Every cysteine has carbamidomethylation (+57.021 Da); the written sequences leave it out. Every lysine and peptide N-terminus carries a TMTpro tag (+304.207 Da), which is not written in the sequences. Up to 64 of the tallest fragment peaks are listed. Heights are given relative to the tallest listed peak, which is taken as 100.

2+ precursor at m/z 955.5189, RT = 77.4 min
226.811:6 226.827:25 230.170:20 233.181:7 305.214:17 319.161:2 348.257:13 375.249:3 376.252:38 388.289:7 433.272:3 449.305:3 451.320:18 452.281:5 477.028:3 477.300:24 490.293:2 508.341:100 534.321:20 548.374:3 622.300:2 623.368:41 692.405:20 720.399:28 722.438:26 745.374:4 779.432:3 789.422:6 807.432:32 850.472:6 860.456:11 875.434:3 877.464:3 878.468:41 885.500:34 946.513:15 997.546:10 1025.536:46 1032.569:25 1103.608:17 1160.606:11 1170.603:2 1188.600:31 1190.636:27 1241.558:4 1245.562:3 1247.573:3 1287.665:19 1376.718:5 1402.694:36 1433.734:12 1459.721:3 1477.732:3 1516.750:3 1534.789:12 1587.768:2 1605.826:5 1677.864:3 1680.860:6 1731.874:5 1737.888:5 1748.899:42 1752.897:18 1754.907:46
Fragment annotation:
451.320	y1
508.341	y2
623.368	y3
722.438	y4
885.500	y5
1032.569	y6
1103.608	y7
1190.636	y8
1376.718	y9
1433.734	y10
1534.789	y11
376.252	b1
477.300	b2
534.321	b3
720.399	b4
807.432	b5
878.468	b6
1025.536	b7
1188.600	b8
1287.665	b9
1402.694	b10
1459.721	b11
789.422	b5-H2O
860.456	b6-H2O
348.257	a1
449.305	a2
692.405	a4
779.432	a5
850.472	a6
997.546	a7
1160.606	a8
946.513	precursor-H2O++
305.214	intact tag
Possible sequences: {"ATGWSAFYVDGK": "99%"}
Elemental formula: C77[13C]14H134N16[15N]4O24; Theoretical neutral mass: 1909.0231 Da; Precursor error: +0.1 ppm; Explained intensity: 75%; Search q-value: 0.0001; Order taken from the database: none

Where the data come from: Digested with trypsin. Instrument | Orbitrap Fusion Lumos.